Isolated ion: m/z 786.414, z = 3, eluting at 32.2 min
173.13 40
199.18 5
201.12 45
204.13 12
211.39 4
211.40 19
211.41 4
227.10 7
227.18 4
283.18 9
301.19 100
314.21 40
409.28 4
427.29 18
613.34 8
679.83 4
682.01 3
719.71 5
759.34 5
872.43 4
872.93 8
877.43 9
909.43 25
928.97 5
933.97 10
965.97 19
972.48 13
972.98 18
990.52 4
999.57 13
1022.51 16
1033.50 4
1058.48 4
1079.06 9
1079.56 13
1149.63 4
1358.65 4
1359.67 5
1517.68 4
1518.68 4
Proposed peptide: TVILIGHAGHPEVEGTM(+15.99)GQIPGK - fairly high
PTMs: oxidation on M17; Formula: C103H169N29O32S; Monoisotopic mass: 2356.2209 Da; Explained intensity: 88%; Cleavages seen: 10 of 22; Protein's organism: Cupriavidus necator; Residues whose order the peaks leave open: T1-V2, G6-H10, P11-E12, E14-Q19, G22-K23
Fragment annotation:
* 204.13 = y2
* 301.19 = y3
* 1033.50 = y10
* 1358.65 = y13
* 679.83 = y13²⁺
* 909.43 = y18²⁺
* 965.97 = y19²⁺
* 1022.51 = y20²⁺
* 682.01 = y20³⁺
* 1079.06 = y21²⁺
* 719.71 = y21³⁺
* 201.12 = b2
* 314.21 = b3
* 427.29 = b4
* 999.57 = b10
* 613.34 = b12²⁺
* 972.48 = b19²⁺
* 283.18 = y3-H2O
* 877.43 = y18-CH4SO²⁺
* 933.97 = y19-CH4SO²⁺
* 990.52 = y20-CH4SO²⁺
* 409.28 = b4-H2O
* 173.13 = a2
* 199.18 = internal IL-CO
* 227.10 = internal PE
* 227.18 = internal IL
* 972.98 = b19²⁺+i
* 1079.56 = y21²⁺+i
* 1359.67 = y13+i

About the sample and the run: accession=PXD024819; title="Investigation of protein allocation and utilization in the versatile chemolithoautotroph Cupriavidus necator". The analysed material came from Cupriavidus necator H16. Sample details: strain: H16 (DSM 428); genome: GCA_000009285.2; material: whole cells; setting: chemostat steady state; medium: minimal medium, ammonium limitation (fructose carbon source); dilution rate: 0.20 per hour. Digested with trypsin. Mass spectrometer: Q Exactive HF. Fragmentation method: HCD.